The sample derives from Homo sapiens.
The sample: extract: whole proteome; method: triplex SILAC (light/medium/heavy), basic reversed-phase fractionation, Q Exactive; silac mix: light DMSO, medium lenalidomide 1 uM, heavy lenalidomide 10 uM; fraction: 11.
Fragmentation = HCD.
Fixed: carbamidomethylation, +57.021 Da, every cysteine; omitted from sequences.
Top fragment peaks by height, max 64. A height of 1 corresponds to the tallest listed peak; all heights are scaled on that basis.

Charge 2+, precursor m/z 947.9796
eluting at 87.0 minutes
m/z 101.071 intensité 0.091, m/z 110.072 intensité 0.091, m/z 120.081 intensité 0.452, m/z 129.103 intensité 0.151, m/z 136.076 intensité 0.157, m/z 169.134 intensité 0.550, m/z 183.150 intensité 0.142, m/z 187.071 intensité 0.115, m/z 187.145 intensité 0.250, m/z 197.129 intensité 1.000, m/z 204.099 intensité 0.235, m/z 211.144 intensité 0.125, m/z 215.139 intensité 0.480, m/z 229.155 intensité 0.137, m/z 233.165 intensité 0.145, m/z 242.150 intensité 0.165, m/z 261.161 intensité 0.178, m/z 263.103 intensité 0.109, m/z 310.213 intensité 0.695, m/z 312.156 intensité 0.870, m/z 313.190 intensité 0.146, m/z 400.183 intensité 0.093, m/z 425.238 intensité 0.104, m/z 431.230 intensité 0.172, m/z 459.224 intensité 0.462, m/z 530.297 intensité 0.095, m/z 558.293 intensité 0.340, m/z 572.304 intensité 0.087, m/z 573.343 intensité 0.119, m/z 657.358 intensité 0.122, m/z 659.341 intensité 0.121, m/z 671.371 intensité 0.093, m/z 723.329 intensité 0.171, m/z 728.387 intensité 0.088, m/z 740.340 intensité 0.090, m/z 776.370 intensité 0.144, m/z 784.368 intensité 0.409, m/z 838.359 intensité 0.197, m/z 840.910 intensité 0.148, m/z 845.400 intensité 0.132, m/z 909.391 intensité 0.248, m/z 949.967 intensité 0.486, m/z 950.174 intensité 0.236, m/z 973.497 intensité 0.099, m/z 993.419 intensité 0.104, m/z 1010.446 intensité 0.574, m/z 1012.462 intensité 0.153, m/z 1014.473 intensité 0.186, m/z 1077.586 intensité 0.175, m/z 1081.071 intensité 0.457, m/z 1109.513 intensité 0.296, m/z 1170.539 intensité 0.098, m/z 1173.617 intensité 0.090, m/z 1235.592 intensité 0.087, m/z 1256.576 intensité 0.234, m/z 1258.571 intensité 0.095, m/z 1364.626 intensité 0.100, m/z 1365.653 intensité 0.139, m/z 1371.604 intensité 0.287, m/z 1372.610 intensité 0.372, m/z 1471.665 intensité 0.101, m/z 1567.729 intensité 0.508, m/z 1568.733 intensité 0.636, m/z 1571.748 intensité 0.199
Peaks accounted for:
204.099	y2
723.329	y6
838.359	y7
909.391	y8
1010.446	y9
1109.513	y10
1256.576	y11
1371.604	y12
1567.729	y14
784.368	y14²⁺
840.910	y15²⁺
215.139	b2
187.071	y2-NH3
993.419	y9-NH3
197.129	b2-H2O
310.213	b3-H2O
187.145	a2
183.150	int. LP-CO
211.144	int. LP
263.103	int. DF
312.156	int. PVD
425.238	int. LPVD
459.224	int. PVDF
558.293	int. PVDFV
659.341	int. PVDFVT
120.081	immonium F
1372.610	y12 M+1
1568.733	y14 M+1
Candidates, best first:
* ITLPVDFVTADKFDENA: 0.99
PTMs: none; Calculated monoisotopic mass: 1893.9360 Da; Share of listed intensity explained: 63%